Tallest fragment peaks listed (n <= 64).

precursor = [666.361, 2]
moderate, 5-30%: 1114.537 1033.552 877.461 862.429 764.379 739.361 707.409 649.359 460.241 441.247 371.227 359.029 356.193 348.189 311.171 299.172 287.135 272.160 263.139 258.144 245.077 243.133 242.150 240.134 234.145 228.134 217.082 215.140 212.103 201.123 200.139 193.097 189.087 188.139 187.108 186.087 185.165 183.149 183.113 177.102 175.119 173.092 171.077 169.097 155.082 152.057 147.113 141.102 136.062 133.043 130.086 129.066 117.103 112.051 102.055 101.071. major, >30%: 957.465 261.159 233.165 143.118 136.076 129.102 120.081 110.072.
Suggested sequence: [+57.0215]-LQGVLDSTLNSK (75%) or another sequence or form (25%)
Neutral mass: 1330.707 Da
Peak identities:
ion	m/z
imm Q	101.071
y(1)-H2O	129.102
y(1)-NH3	130.086
a(1)	143.118
y(1)	147.113
y(2)	234.145
b(2)	299.172
y(3)	348.189
b(3)	356.193
y(7)	764.379
y(8)	877.461
y(10)	1033.552

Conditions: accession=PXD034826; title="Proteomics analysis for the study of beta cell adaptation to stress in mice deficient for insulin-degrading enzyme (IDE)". Sample source (organism): Mus musculus. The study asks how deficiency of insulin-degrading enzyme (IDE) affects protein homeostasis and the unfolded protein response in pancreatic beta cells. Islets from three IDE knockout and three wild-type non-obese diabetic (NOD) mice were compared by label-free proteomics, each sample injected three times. Sample conditions: strain: NOD; material: pancreatic islets. Digested with trypsin. For these measurements the instrument was timsTOF. Fragment peaks have been charge-reduced to 1+ wherever their charge could be determined.